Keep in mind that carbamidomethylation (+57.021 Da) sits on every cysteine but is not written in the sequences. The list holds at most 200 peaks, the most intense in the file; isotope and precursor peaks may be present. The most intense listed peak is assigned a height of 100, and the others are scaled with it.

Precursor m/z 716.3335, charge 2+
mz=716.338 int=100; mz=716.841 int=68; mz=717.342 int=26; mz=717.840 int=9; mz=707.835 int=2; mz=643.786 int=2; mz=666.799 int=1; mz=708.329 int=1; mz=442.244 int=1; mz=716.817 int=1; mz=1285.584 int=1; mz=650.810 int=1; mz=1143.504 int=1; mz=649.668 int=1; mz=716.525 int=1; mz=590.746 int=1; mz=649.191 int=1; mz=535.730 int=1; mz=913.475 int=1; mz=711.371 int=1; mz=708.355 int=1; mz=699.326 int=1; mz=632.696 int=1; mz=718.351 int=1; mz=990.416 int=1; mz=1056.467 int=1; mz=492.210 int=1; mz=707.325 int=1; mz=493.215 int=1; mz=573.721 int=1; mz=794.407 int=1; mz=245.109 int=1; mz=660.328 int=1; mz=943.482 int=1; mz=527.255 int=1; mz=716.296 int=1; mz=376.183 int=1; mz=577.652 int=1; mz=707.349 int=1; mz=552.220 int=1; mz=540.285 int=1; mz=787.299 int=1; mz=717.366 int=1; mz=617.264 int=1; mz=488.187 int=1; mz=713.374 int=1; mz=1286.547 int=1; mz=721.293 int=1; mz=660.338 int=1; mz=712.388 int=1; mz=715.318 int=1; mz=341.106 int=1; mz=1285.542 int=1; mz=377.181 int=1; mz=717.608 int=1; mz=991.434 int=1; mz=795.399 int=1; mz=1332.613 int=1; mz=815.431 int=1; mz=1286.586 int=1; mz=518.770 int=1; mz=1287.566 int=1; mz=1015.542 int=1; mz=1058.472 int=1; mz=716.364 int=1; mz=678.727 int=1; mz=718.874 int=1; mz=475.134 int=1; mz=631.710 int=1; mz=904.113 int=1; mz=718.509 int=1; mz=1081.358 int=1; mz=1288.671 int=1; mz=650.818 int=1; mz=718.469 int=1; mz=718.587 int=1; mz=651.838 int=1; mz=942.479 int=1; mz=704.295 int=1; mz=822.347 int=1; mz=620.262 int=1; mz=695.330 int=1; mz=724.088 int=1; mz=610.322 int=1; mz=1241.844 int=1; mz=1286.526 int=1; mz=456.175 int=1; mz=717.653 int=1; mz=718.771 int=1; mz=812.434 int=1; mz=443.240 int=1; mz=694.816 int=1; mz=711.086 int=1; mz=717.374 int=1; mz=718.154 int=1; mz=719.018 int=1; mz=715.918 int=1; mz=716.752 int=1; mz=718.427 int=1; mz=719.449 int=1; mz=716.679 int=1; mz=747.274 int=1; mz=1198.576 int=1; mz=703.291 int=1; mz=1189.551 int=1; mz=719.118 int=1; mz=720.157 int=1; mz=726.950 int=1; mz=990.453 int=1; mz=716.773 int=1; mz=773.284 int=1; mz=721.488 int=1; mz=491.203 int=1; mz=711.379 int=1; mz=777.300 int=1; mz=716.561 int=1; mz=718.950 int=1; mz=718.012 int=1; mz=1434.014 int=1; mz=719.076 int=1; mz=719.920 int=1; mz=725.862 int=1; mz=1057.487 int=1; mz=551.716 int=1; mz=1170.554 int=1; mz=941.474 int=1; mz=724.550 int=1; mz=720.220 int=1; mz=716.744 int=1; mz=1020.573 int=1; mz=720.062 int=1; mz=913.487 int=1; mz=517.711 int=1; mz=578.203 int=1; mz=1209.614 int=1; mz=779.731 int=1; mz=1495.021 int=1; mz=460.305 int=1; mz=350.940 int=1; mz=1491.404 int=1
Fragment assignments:
| m/z | ion |
|---|---|
| 376.183 | y3 |
| 491.203 | y4 |
| 620.262 | y5 |
| 721.293 | y6 |
| 822.347 | y7 |
| 990.453 | y9 |
| 1332.613 | y12 |
| 666.799 | y12++ |
| 442.244 | b4 |
| 610.322 | b6 |
| 711.379 | b7 |
| 812.434 | b8 |
| 941.474 | b9 |
| 1170.554 | b11 |
| 1285.584 | b12 |
| 245.109 | y2-NH3 |
| 703.291 | y6-H2O |
| 794.407 | b8-H2O |
| 795.399 | b8-NH3 |
| 913.475 | a9 |
| 707.325 | prec-H2O++ |
| 707.835 | prec-NH3++ |
| 716.338 | prec++ |
| 1286.586 | b12 isotope |
Putative IDs:
1. VGREPATTEDNDK | confident, 99%
Elemental formula: C57H94N18O25; Error: -7.9 ppm; Explained intensity: 44%; Cleavages seen: 9 of 12; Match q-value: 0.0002; Protein: Gelsolin-like domain-containing protein (NEF87_004609, A0ABY6HXS0); Residues: 95-107; Taxon: Candidatus Lokiarchaeum; Measured neutral mass: 1430.652 Da; Residues the ladder does not order: G2-E4, P5-A6

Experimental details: Organism: Candidatus Lokiarchaeum ossiferum. Sample details: material: formaldehyde-crosslinked cell lysate; treatment: anti-Lokiactin antibody pull-down; extract: immunoprecipitation, on-bead digest. Proteolytic enzyme: trypsin. The instrument was timsTOF HT.